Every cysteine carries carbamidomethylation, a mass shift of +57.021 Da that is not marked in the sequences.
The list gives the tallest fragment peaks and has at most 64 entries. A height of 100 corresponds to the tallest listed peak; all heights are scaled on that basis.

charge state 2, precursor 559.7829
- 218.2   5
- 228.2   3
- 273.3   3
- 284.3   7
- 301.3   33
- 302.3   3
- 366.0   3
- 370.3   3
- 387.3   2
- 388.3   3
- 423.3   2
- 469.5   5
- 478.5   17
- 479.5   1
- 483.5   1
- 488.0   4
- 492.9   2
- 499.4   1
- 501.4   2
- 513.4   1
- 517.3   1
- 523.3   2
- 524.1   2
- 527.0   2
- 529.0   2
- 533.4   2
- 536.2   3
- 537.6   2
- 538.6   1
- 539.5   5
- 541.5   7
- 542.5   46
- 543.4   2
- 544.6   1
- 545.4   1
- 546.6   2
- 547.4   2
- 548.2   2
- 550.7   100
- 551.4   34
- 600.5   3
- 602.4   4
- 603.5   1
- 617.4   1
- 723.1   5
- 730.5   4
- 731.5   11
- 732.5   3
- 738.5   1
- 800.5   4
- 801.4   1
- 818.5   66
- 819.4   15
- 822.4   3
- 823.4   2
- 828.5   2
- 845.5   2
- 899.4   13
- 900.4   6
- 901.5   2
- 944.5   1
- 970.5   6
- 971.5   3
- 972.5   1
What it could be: {"YHSETNIVR": 0.99}
Modifications: none | Formula: C48H75N15O16 | Monoisotopic mass: 1117.5516 Da | Intensity explained: 54% | Cleavages seen: 6 of 8 | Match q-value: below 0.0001 | Precursor neutral mass: 1117.551 Da
Peak labels:
- 218.2   5 [unknown]
- 228.2   3 [unknown]
- 273.3   3 [a2+]
- 284.3   7 [unknown]
- 301.3   33 [b2+]
- 302.3   3 [unknown]
- 366.0   3 [unknown]
- 370.3   3 [unknown]
- 387.3   2 [unknown]
- 388.3   3 [b3+]
- 423.3   2 [unknown]
- 469.5   5 [unknown]
- 478.5   17 [y8++]
- 479.5   1 [unknown]
- 483.5   1 [unknown]
- 488.0   4 [unknown]
- 492.9   2 [unknown]
- 499.4   1 [unknown]
- 501.4   2 [y4+]
- 513.4   1 [unknown]
- 517.3   1 [unknown]
- 523.3   2 [unknown]
- 524.1   2 [unknown]
- 527.0   2 [unknown]
- 529.0   2 [unknown]
- 533.4   2 [unknown]
- 536.2   3 [unknown]
- 537.6   2 [unknown]
- 538.6   1 [unknown]
- 539.5   5 [unknown]
- 541.5   7 [unknown]
- 542.5   46 [unknown]
- 543.4   2 [unknown]
- 544.6   1 [unknown]
- 545.4   1 [unknown]
- 546.6   2 [unknown]
- 547.4   2 [unknown]
- 548.2   2 [unknown]
- 550.7   100 [prec-H2O++]
- 551.4   34 [unknown]
- 600.5   3 [unknown]
- 602.4   4 [y5+]
- 603.5   1 [y5+ 13C]
- 617.4   1 [unknown]
- 723.1   5 [unknown]
- 730.5   4 [unknown]
- 731.5   11 [y6+]
- 732.5   3 [unknown]
- 738.5   1 [unknown]
- 800.5   4 [y7-H2O+]
- 801.4   1 [unknown]
- 818.5   66 [y7+]
- 819.4   15 [y7+ 13C]
- 822.4   3 [unknown]
- 823.4   2 [unknown]
- 828.5   2 [unknown]
- 845.5   2 [b7+]
- 899.4   13 [unknown]
- 900.4   6 [unknown]
- 901.5   2 [unknown]
- 944.5   1 [unknown]
- 970.5   6 [unknown]
- 971.5   3 [unknown]
- 972.5   1 [unknown]

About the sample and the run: The biological material was derived from Magallana gigas. Recorded for this sample: material: gill mitochondria; extract: phosphoprotein-enriched mitochondrial proteins. Enzyme used for proteolysis: trypsin. Fragments were measured at unit resolution, so match them within 0.5 m/z.